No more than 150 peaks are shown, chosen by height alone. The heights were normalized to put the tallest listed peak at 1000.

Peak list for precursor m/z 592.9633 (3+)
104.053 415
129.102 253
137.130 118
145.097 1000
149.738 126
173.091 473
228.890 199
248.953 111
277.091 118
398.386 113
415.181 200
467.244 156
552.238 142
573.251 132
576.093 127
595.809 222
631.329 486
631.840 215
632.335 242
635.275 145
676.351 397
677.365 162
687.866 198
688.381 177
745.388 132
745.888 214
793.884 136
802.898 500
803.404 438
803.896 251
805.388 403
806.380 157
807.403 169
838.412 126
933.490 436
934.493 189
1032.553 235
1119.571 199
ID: TADDIAASVKEMADAIR [high]
PTMs: none | Elemental formula: C73H125N21O28S | Theoretical neutral mass: 1775.8724 Da | Protein match: Phosphoribosylformylglycinamidine synthase (CPZ25_008265, A0A4P9C7C1) | Position in protein: 1010-1026 | Measured neutral mass: 1775.868 Da | Order taken from the database: M12-R17
Ion assignments:
immonium M 104.05
a2 145.10
b2 173.09
int ADDI 415.18
y8^2 467.24
y11^2 595.81
y12^2 631.33
y6 676.35
y13^2 687.87
y14^2 745.39
y14^2 M+1 745.89
y15-H2O^2 793.88
y15^2 802.90
y15^2 M+1 803.40
y7 805.39
y16^2 838.41
y8 933.49
y8 M+1 934.49
y9 1032.55
y10 1119.57

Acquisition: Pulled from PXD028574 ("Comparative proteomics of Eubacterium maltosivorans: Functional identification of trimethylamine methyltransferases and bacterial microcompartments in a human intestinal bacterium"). Organism: Eubacterium maltosivorans. Conditions of this sample: material: cells; medium: basal medium with 2.5 g/L peptone and 2.5 g/L yeast extract; time: late exponential phase. The digest was prepared with trypsin. Mass spectrometer Orbitrap Exploris 480, fragmentation HCD.